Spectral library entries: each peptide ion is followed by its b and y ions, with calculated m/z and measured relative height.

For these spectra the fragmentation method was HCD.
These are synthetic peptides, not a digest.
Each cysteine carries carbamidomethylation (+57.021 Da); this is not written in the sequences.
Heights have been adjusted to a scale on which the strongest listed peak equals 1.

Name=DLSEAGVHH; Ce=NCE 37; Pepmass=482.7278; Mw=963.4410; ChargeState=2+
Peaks
156.08: 1.00 [y_1]
229.12: 0.74 [b_2]
293.14: 0.71 [y_2]
316.15: 0.23 [b_3]
392.20: 0.09 [y_3]
445.19: 0.04 [b_4]
449.23: 0.43 [y_4]
520.26: 0.70 [y_5]
649.31: 0.19 [y_6]
736.34: 0.69 [y_7]

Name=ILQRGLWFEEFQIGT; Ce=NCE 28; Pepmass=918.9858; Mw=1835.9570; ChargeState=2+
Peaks
120.07: 0.05 [y_1]
177.09: 0.10 [y_2]
227.18: 0.10 [b_2]
290.17: 0.20 [y_3]
355.23: 0.03 [b_3]
418.23: 0.14 [y_4]
434.26: 0.01 [b_7++]
507.80: 0.07 [b_8++]
511.34: 0.15 [b_4]
565.30: 0.06 [y_5]
568.36: 0.08 [b_5]
572.32: 0.31 [b_9++]
636.84: 1.00 [b_10++]
681.44: 0.56 [b_6]
694.34: 0.02 [y_6]
710.37: 0.46 [b_11++]
774.40: 0.87 [b_12++]
823.38: 0.02 [y_7]
830.95: 0.40 [b_13++]
859.46: 0.06 [b_14++]
867.52: 0.80 [b_7]
970.45: 0.03 [y_8]
1014.59: 0.59 [b_8]
1143.63: 0.58 [b_9]
1156.53: 0.03 [y_9]
1272.67: 0.96 [b_10]
1419.74: 0.58 [b_11]
1482.74: 0.03 [y_12]
1547.80: 0.74 [b_12]
1660.88: 0.07 [b_13]

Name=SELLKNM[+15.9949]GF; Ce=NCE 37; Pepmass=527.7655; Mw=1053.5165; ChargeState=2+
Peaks
166.09: 0.16 [y_1]
217.08: 1.00 [b_2]
223.11: 0.08 [y_2]
330.17: 0.18 [b_3]
363.19: 0.01 [y_6++]
370.14: 0.07 [y_3]
443.25: 0.04 [b_4]
484.19: 0.17 [y_4]
612.28: 0.39 [y_5]
685.39: 0.03 [b_6]
725.37: 0.29 [y_6]
838.45: 0.15 [y_7]

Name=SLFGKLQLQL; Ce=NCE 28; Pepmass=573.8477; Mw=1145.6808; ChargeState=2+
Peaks
132.10: 0.25 [y_1]
201.12: 0.98 [b_2]
260.16: 0.22 [y_2]
348.19: 0.08 [b_3]
373.24: 0.05 [y_3]
387.73: 0.04 [b_7++]
405.21: 0.04 [b_4]
501.30: 0.04 [y_4]
533.31: 0.08 [b_5]
646.39: 0.22 [b_6]
742.48: 0.09 [y_6]
774.45: 0.42 [b_7]
799.50: 0.48 [y_7]
887.53: 0.37 [b_8]
946.57: 1.00 [y_8]
1015.59: 0.06 [b_9]

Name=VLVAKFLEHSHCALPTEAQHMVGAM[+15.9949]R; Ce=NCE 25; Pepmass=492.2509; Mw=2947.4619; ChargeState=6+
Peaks
175.12: 0.23 [y_1]
213.16: 1.00 [b_2]
312.23: 0.10 [b_3]
322.15: 0.11 [y_2]
409.19: 0.44 [y_7++]
448.54: 0.36 [y_12+++]
450.21: 0.74 [y_4]
474.58: 0.69 [b_12+++]
498.26: 0.67 [b_13+++]
508.74: 0.58 [y_9++]
535.96: 0.15 [b_14+++]
549.28: 0.64 [y_5]
573.26: 0.64 [y_10++]
623.79: 0.27 [y_11++]
672.31: 0.92 [y_12++]
680.32: 0.44 [y_6]
711.37: 0.33 [b_19+++]
711.37: 0.33 [b_12++]
746.89: 0.83 [b_13++]
803.43: 0.39 [b_14++]
817.38: 0.29 [y_7]

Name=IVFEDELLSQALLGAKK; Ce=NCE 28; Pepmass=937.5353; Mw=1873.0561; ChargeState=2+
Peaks
147.11: 0.08 [y_1]
213.16: 0.50 [b_2]
275.21: 0.16 [y_2]
346.24: 0.06 [y_3]
360.23: 0.14 [b_3]
403.27: 0.46 [y_4]
489.27: 0.07 [b_4]
516.35: 0.28 [y_5]
571.37: 0.01 [y_11++]
604.30: 0.12 [b_5]
629.43: 0.17 [y_6]
635.89: 0.02 [y_12++]
693.40: 0.10 [y_13++]
700.47: 0.20 [y_7]
733.34: 0.31 [b_6]
757.92: 0.11 [y_14++]
828.53: 0.21 [y_8]
831.46: 0.87 [y_15++]
846.42: 0.28 [b_7]
880.99: 0.15 [y_16++]
915.56: 1.00 [y_9]
959.51: 0.11 [b_8]
1028.65: 0.75 [y_10]
1046.54: 0.03 [b_9]
1141.73: 0.34 [y_11]
1174.60: 0.02 [b_10]
1245.64: 0.10 [b_11]
1270.77: 0.21 [y_12]
1358.72: 0.04 [b_12]
1385.80: 0.32 [y_13]
1471.80: 0.01 [b_13]
1514.84: 0.21 [y_14]
1661.91: 0.26 [y_15]

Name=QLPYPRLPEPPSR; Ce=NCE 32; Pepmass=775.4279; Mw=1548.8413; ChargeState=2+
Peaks
175.12: 0.16 [y_1]
242.15: 0.04 [b_2]
456.26: 1.00 [y_4]
654.86: 0.10 [y_11++]
682.35: 0.04 [y_6]
711.40: 0.10 [y_12++]
1094.60: 0.72 [b_9]
1375.74: 0.04 [b_12]

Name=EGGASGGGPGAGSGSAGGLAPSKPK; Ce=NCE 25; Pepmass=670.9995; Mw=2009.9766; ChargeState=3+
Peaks
147.11: 0.02 [y_1]
187.07: 0.03 [b_2]
244.09: 0.09 [b_3]
244.17: 0.07 [y_2]
278.68: 0.04 [y_5++]
314.19: 0.03 [y_6++]
315.13: 0.12 [b_4]
370.74: 0.01 [y_7++]
399.25: 0.02 [y_8++]
402.16: 0.06 [b_5]
427.76: 0.03 [y_9++]
459.18: 0.02 [b_6]
463.28: 0.03 [y_10++]
506.79: 0.02 [y_11++]
516.20: 0.02 [b_7]
535.30: 0.02 [y_12++]
556.35: 0.18 [y_5]
573.23: 0.03 [b_8]
578.82: 0.03 [y_13++]
607.33: 0.13 [y_14++]
627.38: 0.08 [y_6]
642.85: 0.03 [y_15++]
719.89: 0.42 [y_17++]
748.40: 0.32 [y_18++]
776.91: 0.45 [y_19++]
797.49: 0.03 [y_8]
798.34: 0.02 [b_11]
805.42: 1.00 [y_20++]
848.93: 0.77 [y_21++]
854.51: 0.10 [y_9]
884.45: 0.09 [y_22++]
912.96: 0.08 [y_23++]
925.55: 0.03 [y_10]
941.47: 0.02 [y_24++]
1069.60: 0.02 [y_12]
1213.65: 0.03 [y_14]
1271.52: 0.02 [b_18]